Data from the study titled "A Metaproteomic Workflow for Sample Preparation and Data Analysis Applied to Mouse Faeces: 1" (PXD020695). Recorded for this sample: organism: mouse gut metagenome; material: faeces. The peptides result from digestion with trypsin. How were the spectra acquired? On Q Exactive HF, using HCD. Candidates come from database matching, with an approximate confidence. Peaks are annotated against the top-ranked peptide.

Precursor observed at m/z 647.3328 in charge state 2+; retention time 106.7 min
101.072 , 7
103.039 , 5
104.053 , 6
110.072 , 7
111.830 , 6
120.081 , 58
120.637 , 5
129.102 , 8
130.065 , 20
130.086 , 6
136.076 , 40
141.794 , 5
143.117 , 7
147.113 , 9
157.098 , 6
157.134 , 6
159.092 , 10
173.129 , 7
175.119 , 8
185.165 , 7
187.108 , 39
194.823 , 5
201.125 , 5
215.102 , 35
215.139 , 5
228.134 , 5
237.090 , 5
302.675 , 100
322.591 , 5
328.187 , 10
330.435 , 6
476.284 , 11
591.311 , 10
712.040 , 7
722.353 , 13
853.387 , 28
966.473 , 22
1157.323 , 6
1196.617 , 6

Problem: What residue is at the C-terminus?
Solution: Arginine [R].

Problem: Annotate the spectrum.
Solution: {"y1": 175.119, "y4": 476.284, "y5": 591.311, "y6": 722.353, "y7": 853.387, "y8": 966.473, "b2": 215.102, "b3": 328.187, "a2": 187.108, "imm M": 104.053}

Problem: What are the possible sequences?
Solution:
#1 DVLLMMDSLTR: 99%

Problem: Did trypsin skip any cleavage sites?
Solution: No missed sites.

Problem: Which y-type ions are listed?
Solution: y1, y4, y5, y6, y7 and y8.

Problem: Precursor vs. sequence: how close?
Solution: The calculated value is m/z 647.3307, and the resulting error is +3.2 ppm.

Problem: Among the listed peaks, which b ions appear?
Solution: b2 and b3.